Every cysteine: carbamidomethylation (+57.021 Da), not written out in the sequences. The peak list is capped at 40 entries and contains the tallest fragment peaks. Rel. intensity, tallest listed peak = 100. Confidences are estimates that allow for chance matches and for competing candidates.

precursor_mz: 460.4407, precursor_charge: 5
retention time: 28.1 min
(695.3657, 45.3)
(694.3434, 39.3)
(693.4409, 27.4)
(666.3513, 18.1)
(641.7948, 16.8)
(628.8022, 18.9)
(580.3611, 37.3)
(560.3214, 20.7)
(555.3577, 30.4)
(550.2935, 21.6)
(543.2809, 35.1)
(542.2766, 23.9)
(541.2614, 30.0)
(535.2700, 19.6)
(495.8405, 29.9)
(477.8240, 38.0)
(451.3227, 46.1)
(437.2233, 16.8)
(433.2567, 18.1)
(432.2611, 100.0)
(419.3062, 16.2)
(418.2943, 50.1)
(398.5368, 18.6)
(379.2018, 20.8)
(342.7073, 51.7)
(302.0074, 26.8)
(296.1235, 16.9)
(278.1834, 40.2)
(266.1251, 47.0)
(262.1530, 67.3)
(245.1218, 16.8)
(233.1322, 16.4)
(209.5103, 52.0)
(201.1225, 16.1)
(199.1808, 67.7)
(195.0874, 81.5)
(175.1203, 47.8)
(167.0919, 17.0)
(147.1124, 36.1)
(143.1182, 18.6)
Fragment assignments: 167.0919: a(2) | 175.1203: y(1) | 195.0874: b(2) | 245.1218: y(2)-NH3 | 262.1530: y(2) | 266.1251: b(3) | 432.2611: y(4) | 542.2766: b(5) | 543.2809: y(5)-NH3 | 560.3214: y(5)
Rank 1: GHALYVEPHGHGPSLSVQGLSR
Match probability: 90%
Lower-ranked matches: -
Mods: none
Elemental formula: C101H156N32O30
Share of listed intensity explained: 34%
Bond coverage: 7 of 21
From protein: Zinc transporter ZIP3 (SLC39A3, Q9BRY0)
Residues: 143-164
Taxon: Homo sapiens
Measured neutral mass: 2297.167 Da
Order taken from the database: G1-H2, L4-Y5, V6-V17, G19-L20

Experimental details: In terms of species, the sample is from Homo sapiens. Recorded for this sample: material: spermatozoa; clinical group: healthy normozoospermic fertile. Digestion of the proteins employed trypsin. MS/MS acquired on Q Exactive HF.